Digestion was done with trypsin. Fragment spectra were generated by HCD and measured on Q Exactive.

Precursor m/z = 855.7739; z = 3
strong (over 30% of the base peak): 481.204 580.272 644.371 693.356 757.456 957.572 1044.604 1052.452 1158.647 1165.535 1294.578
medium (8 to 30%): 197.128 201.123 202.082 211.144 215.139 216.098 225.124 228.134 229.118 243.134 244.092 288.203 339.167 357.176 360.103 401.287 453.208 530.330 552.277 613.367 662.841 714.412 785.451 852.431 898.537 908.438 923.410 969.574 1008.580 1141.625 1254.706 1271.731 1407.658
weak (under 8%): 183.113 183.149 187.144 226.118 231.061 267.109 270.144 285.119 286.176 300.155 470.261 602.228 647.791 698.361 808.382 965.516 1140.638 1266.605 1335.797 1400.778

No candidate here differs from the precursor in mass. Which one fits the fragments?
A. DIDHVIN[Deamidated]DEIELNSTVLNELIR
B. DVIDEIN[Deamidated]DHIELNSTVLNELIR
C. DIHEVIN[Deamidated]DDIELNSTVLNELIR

Best fit: A

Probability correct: 99%
Explained peaks: a2 (201.123), int(NS) (202.082), int(EI-28) (215.139), int(NE-28) (216.098), int(EI-18) (225.124), int(LN) (228.134), b2 (229.118), int(N[Deamidated]D) (231.061), int(EI) (243.134), int(NE) (244.092), y2 (288.203), int(ELN-18) (339.167), int(ELN) (357.176), int(N[Deamidated]DE) (360.103), y3 (401.287), a4 (453.208), int(IELN) (470.261), b4 (481.204), y4 (530.330), a5 (552.277), b5 (580.272), y5 (644.371), b11^2 (647.791), b6 (693.356), y6 (757.456), b7 (808.382), b8 (923.410), y8 (957.572), y9 (1044.604), b9 (1052.452), y10-18 (1140.638), y10-17 (1141.625), y10 (1158.647), b10 (1165.535), y11-17 (1254.706), y11 (1271.731), b11 (1294.578), y12 (1400.778), b12 (1407.658)